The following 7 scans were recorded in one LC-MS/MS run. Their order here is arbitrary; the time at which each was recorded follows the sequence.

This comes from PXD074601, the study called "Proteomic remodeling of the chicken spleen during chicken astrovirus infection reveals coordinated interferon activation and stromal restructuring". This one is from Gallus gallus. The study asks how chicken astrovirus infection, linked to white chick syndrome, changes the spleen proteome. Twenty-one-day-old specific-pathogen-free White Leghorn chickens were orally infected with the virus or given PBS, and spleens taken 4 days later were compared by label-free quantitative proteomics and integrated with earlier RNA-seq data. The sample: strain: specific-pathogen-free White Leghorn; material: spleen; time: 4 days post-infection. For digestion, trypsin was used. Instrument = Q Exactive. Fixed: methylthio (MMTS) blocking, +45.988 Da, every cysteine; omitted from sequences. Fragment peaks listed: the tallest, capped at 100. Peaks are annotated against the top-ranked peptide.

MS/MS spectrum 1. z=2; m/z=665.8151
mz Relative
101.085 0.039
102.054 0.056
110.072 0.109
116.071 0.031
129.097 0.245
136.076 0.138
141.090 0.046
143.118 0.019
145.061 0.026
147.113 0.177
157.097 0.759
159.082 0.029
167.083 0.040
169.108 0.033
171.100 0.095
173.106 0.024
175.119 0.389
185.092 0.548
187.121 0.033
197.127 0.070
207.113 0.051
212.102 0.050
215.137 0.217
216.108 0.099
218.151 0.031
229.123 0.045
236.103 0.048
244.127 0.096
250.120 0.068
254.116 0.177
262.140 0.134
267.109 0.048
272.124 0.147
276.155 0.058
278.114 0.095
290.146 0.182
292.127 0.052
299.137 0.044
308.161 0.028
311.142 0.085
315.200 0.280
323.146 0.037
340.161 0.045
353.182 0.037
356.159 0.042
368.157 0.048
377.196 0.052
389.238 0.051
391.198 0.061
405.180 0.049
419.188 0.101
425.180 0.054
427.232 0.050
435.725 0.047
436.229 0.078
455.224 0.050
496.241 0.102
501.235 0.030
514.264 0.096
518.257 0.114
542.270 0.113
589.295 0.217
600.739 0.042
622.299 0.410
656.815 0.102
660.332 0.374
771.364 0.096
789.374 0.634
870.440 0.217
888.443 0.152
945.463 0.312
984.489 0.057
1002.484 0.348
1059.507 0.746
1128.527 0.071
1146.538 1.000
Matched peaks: y1 at 175.119 | y2 at 290.146 | y3 at 419.188 | y4 at 518.257 | y5 at 589.295 | y6 at 660.332 | y7 at 789.374 | y8 at 888.443 | y9 at 945.463 | y10 at 1002.484 | y11 at 1059.507 | y12 at 1146.538 | y13^2 at 622.299 | b2 at 185.092 | b3 at 272.124 | y4-NH3 at 501.235 | y7-H2O at 771.364 | y8-H2O at 870.440 | y12-H2O at 1128.527 | b2-H2O at 167.083 | b3-H2O at 254.116 | b5-H2O at 368.157 | b6-H2O at 425.180 | a2 at 157.097 | a3 at 244.127 | precursor-H2O^2 at 656.815 | internal-SG at 145.061 | internal-PSGG at 299.137 | internal-PSGGG at 356.159 | internal-PSGGGV at 455.224 | imm. E at 102.054
Assignment: SPSGGGVEAAVEDR
Est. probability: 99%
Alternative assignments: -
tR = 47.5 min

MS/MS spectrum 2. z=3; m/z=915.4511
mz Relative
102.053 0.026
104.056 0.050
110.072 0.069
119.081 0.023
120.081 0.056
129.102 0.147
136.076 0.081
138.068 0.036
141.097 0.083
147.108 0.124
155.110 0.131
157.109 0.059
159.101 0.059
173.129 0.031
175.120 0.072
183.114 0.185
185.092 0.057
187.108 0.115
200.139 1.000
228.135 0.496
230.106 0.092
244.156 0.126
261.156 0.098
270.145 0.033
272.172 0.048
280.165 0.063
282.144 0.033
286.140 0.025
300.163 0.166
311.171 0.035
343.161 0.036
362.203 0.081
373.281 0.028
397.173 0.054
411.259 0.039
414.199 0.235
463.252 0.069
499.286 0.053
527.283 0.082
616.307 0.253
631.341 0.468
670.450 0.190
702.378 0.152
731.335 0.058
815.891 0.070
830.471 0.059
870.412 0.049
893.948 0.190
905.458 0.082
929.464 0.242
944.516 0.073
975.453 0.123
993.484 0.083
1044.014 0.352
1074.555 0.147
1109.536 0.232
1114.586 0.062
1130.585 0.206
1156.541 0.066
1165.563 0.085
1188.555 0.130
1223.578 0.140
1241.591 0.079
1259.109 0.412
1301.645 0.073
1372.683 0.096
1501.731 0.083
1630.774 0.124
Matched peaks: y2 at 261.156 | y3 at 362.203 | y4 at 463.252 | y6 at 631.341 | y7 at 702.378 | y8 at 830.471 | y9 at 944.516 | y11 at 1130.585 | y15 at 1630.774 | y15^2 at 815.891 | y17^2 at 893.948 | y18^2 at 929.464 | y19^2 at 993.484 | y20^2 at 1044.014 | y21^2 at 1109.536 | y23^2 at 1223.578 | y24^2 at 1259.109 | b2 at 228.135 | b4 at 414.199 | b5 at 527.283 | y1-H2O at 129.102 | b3-NH3 at 282.144 | b4-NH3 at 397.173 | b8-NH3 at 870.412 | a2 at 200.139 | a5 at 499.286 | internal-PAT at 270.145 | internal-GVE at 286.140 | imm. E at 102.053
Assignment: NIADLMTQAGVEELEGENKAPATTNK
Est. probability: 99%
Alternative assignments: -
tR = 122.4 min

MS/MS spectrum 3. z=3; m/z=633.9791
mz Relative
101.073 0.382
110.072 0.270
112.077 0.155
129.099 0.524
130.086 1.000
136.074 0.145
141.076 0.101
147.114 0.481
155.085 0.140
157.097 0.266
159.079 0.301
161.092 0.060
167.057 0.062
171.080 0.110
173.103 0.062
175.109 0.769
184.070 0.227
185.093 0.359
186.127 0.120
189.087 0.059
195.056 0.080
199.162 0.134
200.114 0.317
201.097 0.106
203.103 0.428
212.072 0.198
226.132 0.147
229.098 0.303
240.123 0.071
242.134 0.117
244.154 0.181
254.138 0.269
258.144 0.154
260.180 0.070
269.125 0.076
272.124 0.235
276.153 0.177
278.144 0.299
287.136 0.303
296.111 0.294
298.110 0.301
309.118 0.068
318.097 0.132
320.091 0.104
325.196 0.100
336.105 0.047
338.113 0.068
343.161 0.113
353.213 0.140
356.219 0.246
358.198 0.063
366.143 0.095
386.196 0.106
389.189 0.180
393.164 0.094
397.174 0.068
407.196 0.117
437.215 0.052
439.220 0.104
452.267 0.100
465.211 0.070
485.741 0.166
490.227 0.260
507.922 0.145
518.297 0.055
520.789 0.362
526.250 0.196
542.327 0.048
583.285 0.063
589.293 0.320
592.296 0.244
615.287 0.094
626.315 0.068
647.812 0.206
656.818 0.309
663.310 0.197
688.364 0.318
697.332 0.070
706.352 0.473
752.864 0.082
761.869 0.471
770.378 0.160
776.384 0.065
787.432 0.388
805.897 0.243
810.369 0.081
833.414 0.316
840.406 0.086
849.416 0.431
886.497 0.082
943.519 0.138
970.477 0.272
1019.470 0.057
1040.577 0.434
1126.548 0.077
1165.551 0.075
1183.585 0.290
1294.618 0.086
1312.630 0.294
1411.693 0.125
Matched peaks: y1 at 147.114 | y2 at 276.153 | y3 at 439.220 | y4 at 526.250 | y5 at 663.310 | y6 at 776.384 | y7 at 833.414 | y8 at 970.477 | y8^2 at 485.741 | y10 at 1126.548 | y11 at 1183.585 | y11^2 at 592.296 | y12 at 1312.630 | y12^2 at 656.818 | y13 at 1411.693 | y13^2 at 706.352 | y14^2 at 770.378 | y15^2 at 805.897 | y16^2 at 849.416 | b2 at 203.103 | y1-NH3 at 130.086 | y2-H2O at 258.144 | y11-H2O^2 at 583.285 | y12-H2O at 1294.618 | y12-H2O^2 at 647.812 | y14-NH3^2 at 761.869 | y16-H2O^2 at 840.406 | b2-H2O at 185.093 | b3-H2O at 272.124 | b4-H2O at 343.161 | a2 at 175.109 | internal-GV at 157.097 | internal-TS-CO at 161.092 | internal-TS at 189.087 | internal-SAQ-H2O at 269.125 | internal-SAQ at 287.136 | imm. H at 110.072 | imm. Y at 136.074
Assignment: TTSAQVEGGVHGLHSYEK
Est. probability: 99%
Alternative assignments: -
Looks chimeric with: NNPGVVVVGNDGK, charge 2, m/z 634.83; its peaks: y5 at 490.227 | y6 at 589.293 | y7 at 688.364 | y8 at 787.432 | y9 at 886.497 | y10 at 943.519 | y11 at 1040.577
tR = 40.6 min

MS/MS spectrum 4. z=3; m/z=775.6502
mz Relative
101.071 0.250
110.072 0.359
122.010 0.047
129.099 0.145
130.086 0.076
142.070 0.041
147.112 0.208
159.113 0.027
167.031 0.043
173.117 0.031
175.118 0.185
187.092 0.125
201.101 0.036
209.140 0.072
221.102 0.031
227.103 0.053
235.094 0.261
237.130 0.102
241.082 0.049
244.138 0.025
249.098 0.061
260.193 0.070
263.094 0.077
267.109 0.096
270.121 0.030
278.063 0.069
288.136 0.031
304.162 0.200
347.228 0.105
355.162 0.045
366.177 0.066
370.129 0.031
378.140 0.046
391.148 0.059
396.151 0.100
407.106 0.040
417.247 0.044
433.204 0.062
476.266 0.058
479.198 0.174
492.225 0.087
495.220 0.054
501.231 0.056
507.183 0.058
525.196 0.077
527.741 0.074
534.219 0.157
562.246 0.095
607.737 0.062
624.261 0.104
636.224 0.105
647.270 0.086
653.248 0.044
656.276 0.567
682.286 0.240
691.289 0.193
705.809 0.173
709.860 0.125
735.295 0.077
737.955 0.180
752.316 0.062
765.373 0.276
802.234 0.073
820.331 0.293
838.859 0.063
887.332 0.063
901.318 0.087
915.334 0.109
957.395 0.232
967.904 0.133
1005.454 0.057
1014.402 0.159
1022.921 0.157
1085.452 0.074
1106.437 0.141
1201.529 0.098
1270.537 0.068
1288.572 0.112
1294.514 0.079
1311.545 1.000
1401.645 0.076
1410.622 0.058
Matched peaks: y1 at 175.118 | y2 at 304.162 | y3 at 433.204 | y4 at 562.246 | y5 at 691.289 | y6 at 820.331 | y7 at 957.395 | y7^2 at 479.198 | y8 at 1085.452 | y10 at 1311.545 | y10^2 at 656.276 | y11 at 1410.622 | y11^2 at 705.809 | y13^2 at 838.859 | y15^2 at 967.904 | y17^2 at 1106.437 | y17^3 at 737.955 | b3 at 391.148 | b7 at 915.334 | b8 at 1014.402 | y8-H2O^2 at 534.219 | y10-NH3 at 1294.514 | y10-H2O^2 at 647.270 | y16-H2O^2 at 1022.921 | a2 at 235.094 | internal-PE at 227.103 | internal-EH-H2O at 249.098 | internal-EH at 267.109 | internal-CQ at 278.063 | internal-PEQ at 355.162 | internal-EHV at 366.177 | internal-EEH-H2O at 378.140 | internal-EEH at 396.151 | internal-CQE at 407.106 | internal-EEHV at 495.220 | internal-EEEH at 525.196 | imm. Q at 101.071 | imm. H at 110.072
Assignment: LCQEEEHVPEQHEEEEER
Est. probability: 99%
Alternative assignments: -
tR = 42.0 min

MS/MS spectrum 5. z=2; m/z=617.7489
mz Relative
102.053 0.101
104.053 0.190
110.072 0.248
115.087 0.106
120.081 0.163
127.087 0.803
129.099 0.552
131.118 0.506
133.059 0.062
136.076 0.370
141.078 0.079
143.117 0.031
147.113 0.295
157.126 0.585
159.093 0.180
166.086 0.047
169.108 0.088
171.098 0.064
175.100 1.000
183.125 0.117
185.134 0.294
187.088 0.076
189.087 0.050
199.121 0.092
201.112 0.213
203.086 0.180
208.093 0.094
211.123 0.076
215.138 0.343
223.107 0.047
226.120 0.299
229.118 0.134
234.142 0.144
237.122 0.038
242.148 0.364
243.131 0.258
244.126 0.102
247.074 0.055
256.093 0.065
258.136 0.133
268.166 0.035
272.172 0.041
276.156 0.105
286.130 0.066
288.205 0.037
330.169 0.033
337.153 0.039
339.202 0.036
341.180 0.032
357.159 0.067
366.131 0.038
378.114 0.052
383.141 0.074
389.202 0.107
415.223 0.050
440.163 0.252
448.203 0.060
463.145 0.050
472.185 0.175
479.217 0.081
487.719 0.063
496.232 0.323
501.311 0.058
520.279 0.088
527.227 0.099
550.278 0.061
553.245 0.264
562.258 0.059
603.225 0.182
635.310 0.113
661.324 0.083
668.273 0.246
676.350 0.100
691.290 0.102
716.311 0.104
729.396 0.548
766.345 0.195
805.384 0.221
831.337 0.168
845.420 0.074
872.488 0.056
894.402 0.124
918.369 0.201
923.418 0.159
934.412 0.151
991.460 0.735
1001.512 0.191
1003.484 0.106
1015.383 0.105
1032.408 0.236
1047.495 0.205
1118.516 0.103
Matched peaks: y1 at 147.113 | y2 at 234.142 | y3 at 383.141 | y4 at 440.163 | y5 at 553.245 | y6 at 668.273 | y7 at 831.337 | y8 at 918.369 | y9 at 1032.408 | b2 at 203.086 | y9-NH3 at 1015.383 | imm. M at 104.053 | imm. Y at 136.076
Assignment: AMNSYDLGCSK
Est. probability: 99%
Alternative assignments: -
tR = 68.2 min

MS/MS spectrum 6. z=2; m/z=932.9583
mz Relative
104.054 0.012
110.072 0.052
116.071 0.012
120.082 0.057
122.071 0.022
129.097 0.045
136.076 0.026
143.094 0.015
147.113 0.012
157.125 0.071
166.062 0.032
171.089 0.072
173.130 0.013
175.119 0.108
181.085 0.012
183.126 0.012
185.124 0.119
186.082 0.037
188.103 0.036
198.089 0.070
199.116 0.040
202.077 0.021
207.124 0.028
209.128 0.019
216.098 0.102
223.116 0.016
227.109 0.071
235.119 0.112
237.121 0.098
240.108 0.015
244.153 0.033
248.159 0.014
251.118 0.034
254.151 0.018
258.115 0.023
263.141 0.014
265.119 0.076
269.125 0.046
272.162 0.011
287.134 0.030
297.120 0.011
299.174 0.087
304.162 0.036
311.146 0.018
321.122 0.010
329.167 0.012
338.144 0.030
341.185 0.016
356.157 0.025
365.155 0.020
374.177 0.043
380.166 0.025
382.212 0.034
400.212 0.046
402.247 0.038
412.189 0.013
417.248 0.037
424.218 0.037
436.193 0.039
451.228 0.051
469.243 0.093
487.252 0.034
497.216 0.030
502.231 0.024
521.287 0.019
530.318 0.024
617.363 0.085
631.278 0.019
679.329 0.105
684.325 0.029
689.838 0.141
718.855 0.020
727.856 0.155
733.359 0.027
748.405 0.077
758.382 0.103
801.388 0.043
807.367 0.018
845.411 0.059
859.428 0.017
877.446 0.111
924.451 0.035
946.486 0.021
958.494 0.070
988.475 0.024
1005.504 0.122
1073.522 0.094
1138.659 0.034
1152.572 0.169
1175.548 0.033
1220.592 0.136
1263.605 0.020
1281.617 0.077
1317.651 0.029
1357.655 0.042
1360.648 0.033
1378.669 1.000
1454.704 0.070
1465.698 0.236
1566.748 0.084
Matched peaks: y1 at 175.119 | y2 at 304.162 | y3 at 417.248 | y5 at 617.363 | y6 at 748.405 | y7 at 877.446 | y8 at 1005.504 | y9 at 1152.572 | y10 at 1281.617 | y11 at 1378.669 | y11^2 at 689.838 | y12 at 1465.698 | y12^2 at 733.359 | y13 at 1566.748 | b3 at 299.174 | b5 at 487.252 | b9 at 988.475 | y2-NH3 at 287.134 | y7-H2O at 859.428 | y10-H2O at 1263.605 | y11-H2O at 1360.648 | b4-H2O at 382.212 | b5-H2O at 469.243 | precursor-NH3^2 at 924.451 | internal-NT-CO at 188.103 | internal-NT-H2O at 198.089 | internal-NT at 216.098 | internal-PEFQ at 502.231 | imm. M at 104.054 | imm. F at 120.082
Assignment: LANTSPEFQEMSLLER
Est. probability: 99%
Alternative assignments: -
tR = 116.4 min

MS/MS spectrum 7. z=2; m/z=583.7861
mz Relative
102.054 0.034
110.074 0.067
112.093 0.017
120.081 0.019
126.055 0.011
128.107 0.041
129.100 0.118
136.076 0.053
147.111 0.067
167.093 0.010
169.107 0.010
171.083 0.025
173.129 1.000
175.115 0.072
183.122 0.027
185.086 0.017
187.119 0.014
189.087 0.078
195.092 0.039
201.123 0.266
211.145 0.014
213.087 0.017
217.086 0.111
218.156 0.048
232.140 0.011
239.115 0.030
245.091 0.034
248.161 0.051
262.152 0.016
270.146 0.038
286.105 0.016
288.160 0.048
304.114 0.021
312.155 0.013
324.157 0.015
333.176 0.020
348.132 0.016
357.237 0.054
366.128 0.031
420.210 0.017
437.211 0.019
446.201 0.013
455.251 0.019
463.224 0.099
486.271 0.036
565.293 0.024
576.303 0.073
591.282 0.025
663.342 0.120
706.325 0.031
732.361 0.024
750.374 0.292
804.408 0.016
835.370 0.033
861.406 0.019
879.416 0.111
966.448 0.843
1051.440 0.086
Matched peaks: y2 at 262.152 | y4 at 463.224 | y6 at 663.342 | y7 at 750.374 | y8 at 879.416 | y9 at 966.448 | b2 at 201.123 | y4-NH3 at 446.201 | y7-H2O at 732.361 | y8-H2O at 861.406 | b3-H2O at 270.146 | a2 at 173.129 | internal-SES-H2O at 286.105 | internal-SES at 304.114 | imm. E at 102.054
Assignment: TVSESSLSNSR
Est. probability: 99%
Alternative assignments: -
tR = 30.4 min